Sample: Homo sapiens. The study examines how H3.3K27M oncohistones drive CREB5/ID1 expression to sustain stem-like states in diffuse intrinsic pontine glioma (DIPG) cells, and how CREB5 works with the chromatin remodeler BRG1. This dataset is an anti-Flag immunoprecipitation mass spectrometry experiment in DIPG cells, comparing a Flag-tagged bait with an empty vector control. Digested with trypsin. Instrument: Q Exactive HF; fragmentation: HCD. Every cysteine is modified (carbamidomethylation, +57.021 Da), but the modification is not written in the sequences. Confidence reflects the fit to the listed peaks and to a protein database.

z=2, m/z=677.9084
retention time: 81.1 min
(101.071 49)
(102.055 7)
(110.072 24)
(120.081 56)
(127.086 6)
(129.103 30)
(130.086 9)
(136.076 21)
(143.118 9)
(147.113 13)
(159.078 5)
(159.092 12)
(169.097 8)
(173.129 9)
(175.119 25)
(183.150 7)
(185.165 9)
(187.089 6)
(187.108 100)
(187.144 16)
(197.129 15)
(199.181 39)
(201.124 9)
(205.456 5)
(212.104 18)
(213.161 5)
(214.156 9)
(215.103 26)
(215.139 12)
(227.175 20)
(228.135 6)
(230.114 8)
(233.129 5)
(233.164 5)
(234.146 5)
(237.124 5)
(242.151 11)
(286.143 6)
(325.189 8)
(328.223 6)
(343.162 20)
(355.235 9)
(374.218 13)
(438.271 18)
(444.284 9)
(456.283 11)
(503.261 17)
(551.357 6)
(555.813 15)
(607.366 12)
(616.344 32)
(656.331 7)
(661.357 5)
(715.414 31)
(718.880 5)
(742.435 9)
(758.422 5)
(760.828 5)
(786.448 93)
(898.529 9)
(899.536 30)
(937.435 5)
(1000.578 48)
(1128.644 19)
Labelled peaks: y1 +R (175.119), y3 +AQ (374.218), y4 +E (503.261), y5 +L (616.344), y6 +V (715.414), y7 +A (786.448), y8 +I (899.536), y9 +T (1000.578), y10 +Q (1128.644), b2 +LL (227.175), b3 +Q (355.235), b4 +T (456.283), y10-H2O²⁺ (555.813), b4-H2O (438.271), b5-H2O (551.357), a2 (199.181), Q immonium (101.071), E immonium (102.055)
Suggested sequence: LLQTIAVLEAQR, very high, 99%
Mods: none
Molecular formula: C60H107N17O18
Calculated mass: 1353.7980 Da
Error: +3.1 ppm
Backbone bonds with an ion: 9 of 11
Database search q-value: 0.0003
From protein: ZZ-type zinc finger-containing protein 3 (ZZZ3, Q8IYH5)
Taxon: Homo sapiens
Stretches of unproven order: A10-Q11